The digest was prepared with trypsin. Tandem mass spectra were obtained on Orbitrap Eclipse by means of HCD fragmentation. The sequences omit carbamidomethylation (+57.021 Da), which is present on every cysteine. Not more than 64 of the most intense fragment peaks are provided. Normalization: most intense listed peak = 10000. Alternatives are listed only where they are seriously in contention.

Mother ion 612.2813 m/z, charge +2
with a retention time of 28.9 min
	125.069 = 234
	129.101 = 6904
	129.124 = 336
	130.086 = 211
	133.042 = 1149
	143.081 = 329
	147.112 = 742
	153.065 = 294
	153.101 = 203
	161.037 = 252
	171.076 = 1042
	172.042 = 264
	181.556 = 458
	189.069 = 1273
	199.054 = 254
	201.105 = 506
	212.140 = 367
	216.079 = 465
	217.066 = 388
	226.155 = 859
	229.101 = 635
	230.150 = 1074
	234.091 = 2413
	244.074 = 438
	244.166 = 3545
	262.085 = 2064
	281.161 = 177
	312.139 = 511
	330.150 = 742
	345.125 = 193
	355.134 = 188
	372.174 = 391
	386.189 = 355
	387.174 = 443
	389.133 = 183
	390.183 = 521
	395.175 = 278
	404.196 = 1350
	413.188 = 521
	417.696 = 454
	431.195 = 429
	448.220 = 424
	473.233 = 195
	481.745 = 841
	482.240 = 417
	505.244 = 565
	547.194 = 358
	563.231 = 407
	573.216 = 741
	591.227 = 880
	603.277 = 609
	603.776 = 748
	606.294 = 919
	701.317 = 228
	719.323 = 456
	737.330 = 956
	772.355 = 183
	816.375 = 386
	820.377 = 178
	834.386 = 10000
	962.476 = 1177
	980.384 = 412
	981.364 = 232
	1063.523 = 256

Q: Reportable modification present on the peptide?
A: No.

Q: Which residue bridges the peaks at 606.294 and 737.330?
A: Between the peaks lies a gap of 131.036, matching methionine (M), for which the residue mass is 131.040.

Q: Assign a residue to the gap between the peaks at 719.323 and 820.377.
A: Between the peaks lies a gap of 101.054, matching threonine (T), for which the residue mass is 101.048.

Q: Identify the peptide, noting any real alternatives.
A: CTKPMTTCPK - near certain, 99%

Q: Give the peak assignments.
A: 129.10 y_1-H2O, 130.09 y_1-NH3, 133.04 a_1, 147.11 y_1, 201.11 int. PM-CO, 212.14 int. TK-H2O, 226.16 y_2-H2O, 229.10 int. PM, 230.15 int. TK, 234.09 a_2, 244.07 b_2-H2O, 244.17 y_2, 262.09 b_2, 312.14 int. PMT-H2O, 330.15 int. PMT, 372.17 b_3-H2O, 387.17 y_3-NH3, 390.18 b_3, 404.20 y_3, 417.70 y_7(2+), 431.20 int. PMTT, 473.23 y_8-NH3(2+), 481.75 y_8(2+), 505.24 y_4, 591.23 int. PMTTC, 603.28 precursor-H2O(2+), 603.78 precursor-NH3(2+), 606.29 y_5, 701.32 b_6-H2O, 719.32 b_6, 737.33 y_6, 816.38 y_7-H2O, 820.38 b_7, 834.39 y_7, 962.48 y_8, 980.38 b_8, 1063.52 y_9

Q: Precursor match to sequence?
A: m/z (calc) = 612.2827; error = -2.3 ppm.

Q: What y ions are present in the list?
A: y1, y2, y3, y4, y5, y6, y7, y8 and y9.

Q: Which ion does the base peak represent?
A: m/z 834.386 corresponds to y_7, i.e. the last 7 residues (PMTTCPK), charge 1+.